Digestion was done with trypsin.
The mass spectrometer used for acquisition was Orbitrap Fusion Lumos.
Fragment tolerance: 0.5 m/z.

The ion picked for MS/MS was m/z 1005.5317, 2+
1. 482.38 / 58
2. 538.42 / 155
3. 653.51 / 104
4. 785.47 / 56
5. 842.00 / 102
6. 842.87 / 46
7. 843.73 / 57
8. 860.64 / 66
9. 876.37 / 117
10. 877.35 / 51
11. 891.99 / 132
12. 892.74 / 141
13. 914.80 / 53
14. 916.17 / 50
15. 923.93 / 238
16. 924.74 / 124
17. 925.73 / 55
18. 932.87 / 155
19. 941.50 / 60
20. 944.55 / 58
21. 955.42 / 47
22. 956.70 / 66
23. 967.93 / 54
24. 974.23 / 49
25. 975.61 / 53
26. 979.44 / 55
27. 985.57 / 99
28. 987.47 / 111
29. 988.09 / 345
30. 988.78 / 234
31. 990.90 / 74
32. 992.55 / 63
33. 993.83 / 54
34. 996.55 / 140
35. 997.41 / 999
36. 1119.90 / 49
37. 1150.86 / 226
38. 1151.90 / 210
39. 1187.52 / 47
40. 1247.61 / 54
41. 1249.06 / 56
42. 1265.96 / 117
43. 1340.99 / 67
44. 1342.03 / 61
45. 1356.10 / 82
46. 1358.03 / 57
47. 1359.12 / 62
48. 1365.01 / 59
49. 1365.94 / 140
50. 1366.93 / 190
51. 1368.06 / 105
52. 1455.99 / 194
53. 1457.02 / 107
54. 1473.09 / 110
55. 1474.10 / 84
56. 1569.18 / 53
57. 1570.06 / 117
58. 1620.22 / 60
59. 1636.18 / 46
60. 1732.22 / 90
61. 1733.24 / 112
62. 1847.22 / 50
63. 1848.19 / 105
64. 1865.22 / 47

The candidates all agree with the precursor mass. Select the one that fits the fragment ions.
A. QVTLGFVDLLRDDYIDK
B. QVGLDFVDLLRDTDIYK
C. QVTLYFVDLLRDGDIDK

The answer is A. Matched fragment ions of the b and y series: 14 for A, 6 for B and 5 for C.

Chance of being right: 99%
Marked peaks:
mz,ion
482.38,b5-NH3
538.42,y4
653.51,y5
843.73,b8-NH3
860.64,b8
932.87,b16++ or y16-H2O++
956.70,b9-NH3
996.55,parent-H2O++
1150.86,y9
1265.96,y10
1340.99,b12-NH3
1342.03,b12-NH3 13C
1358.03,b12
1365.01,y11
1455.99,b13-NH3
1457.02,b13-NH3 13C
1473.09,b13
1474.10,b13 13C
1569.18,y13
1636.18,b14
1732.22,b15-NH3
1733.24,b15-NH3 13C
1847.22,b16-NH3
1865.22,y16-NH3